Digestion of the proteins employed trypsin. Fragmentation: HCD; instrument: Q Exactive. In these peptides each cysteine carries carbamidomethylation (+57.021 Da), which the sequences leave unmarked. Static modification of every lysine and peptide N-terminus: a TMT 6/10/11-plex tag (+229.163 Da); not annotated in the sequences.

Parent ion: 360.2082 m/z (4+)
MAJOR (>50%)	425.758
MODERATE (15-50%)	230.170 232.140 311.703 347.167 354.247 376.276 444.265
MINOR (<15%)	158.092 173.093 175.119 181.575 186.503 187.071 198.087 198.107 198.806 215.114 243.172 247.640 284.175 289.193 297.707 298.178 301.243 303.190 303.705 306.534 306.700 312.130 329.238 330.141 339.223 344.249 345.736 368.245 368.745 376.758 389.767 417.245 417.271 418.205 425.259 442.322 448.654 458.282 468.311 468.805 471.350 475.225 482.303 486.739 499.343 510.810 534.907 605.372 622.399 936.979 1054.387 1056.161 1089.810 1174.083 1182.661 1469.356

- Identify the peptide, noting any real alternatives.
  RVHIDIGADGR
Est. probability: 0.99

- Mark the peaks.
  158.092 y1-17; 175.119 y1; 187.071 AD internal; 215.114 y2-17; 230.170 cleaved tag; 232.140 y2; 243.172 b2^2; 284.175 b5^3; 303.190 b3-17^2; 311.703 b3^2; 330.141 y3-17; 347.167 y3; 368.245 b4^2; 417.245 b5-17^2; 418.205 y4; 425.758 b5^2; 468.311 b2-17; 475.225 y5; 482.303 b6^2; 510.810 b7^2; 605.372 b3-17; 622.399 b3

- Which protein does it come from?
  Heterogeneous nuclear ribonucleoprotein H3 (HNRNPH3, P31942), residues 222 to 232.

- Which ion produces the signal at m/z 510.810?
  What appears at m/z 510.810 is b7^2, namely the first 7 residues (RVHIDIG), charge 2+.

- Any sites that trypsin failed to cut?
  No cut occurred after R1, so the count is 1.

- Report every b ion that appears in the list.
  b2, b3, b4, b5, b6 and b7.